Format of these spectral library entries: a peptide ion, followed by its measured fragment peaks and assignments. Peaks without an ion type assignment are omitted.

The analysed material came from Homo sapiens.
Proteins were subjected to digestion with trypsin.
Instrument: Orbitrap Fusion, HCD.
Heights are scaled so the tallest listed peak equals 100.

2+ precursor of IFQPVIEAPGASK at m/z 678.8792
120.080	30	imm F
129.101	22	y1-H2O+
130.085	6	y1-NH3+
147.112	17	y1+
169.133	15	int. PV-CO
197.128	21	int. PV
233.164	42	a2+
261.159	34	b2+
276.133	14	int. FQ
389.218	26	b3+
459.256	62	y5+
484.775	16	y10++
510.289	8	int. PVIEA
530.294	26	y6+
539.797	44	y11-H2O++
659.335	21	y7+
772.420	28	y8+
871.485	8	y9+
968.542	100	y10+
1079.569	9	y11-NH3+
Confidence: 0.99

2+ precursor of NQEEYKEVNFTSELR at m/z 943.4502
136.075	24	imm Y
175.119	31	y1+
226.081	20	b2-NH3+
243.108	63	b2+
288.199	35	y2+
372.150	35	b3+
501.198	24	b4+
752.394	18	y6+
866.432	66	y7+
921.394	25	b7+
934.446	31	parent-H2O++
934.938	92	parent-NH3++
965.500	57	y8+
1094.543	100	y9+
1222.635	61	y10+
1385.706	52	y11+
1514.731	25	y12+
1515.742	27	y12+ M+1
Confidence: 0.99

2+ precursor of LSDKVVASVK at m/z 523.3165
129.102	58	y1-H2O+
130.086	25	y1-NH3+
147.112	53	y1+
159.113	3	int. SV-CO
173.128	21	a2+
187.107	6	int. SV
201.123	18	b2+
244.129	16	int. DK
246.181	13	y2+
298.140	8	b3-H2O+
313.150	5	int. SDK-H2O
316.150	6	b3+
331.161	6	int. SDK
333.213	15	y3+
365.745	19	y7++
386.239	3	y4-H2O+
404.250	23	y4+
414.250	4	y8-H2O++
423.258	31	y8++
430.230	8	int. SDKV
444.245	7	b4+
457.768	12	y9-H2O++
466.774	100	y9++
485.305	5	y5-H2O+
503.319	43	y5+
514.311	38	parent-H2O++
525.303	7	b5-H2O+
543.314	17	b5+
584.380	4	y6-H2O+
602.387	54	y6+
642.381	9	b6+
713.420	6	b7+
730.480	18	y7+
782.441	7	b8-H2O+
800.451	15	b8+
845.510	34	y8+
881.506	4	b9-H2O+
899.514	7	b9+
932.540	29	y9+
Confidence: 0.99

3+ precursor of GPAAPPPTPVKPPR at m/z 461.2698
127.086	25	a2+
155.081	34	b2+
175.118	44	y1+
198.123	10	a3+
226.118	58	b3+
240.135	9	int. PAA
269.160	23	a4+
297.156	18	b4+
347.224	18	y6++
446.275	15	y8++
494.801	100	y9++
531.289	73	int. PAAPPP
543.327	58	y10++
693.441	20	y6+
891.542	26	y8+
988.595	20	y9+
Confidence: 0.99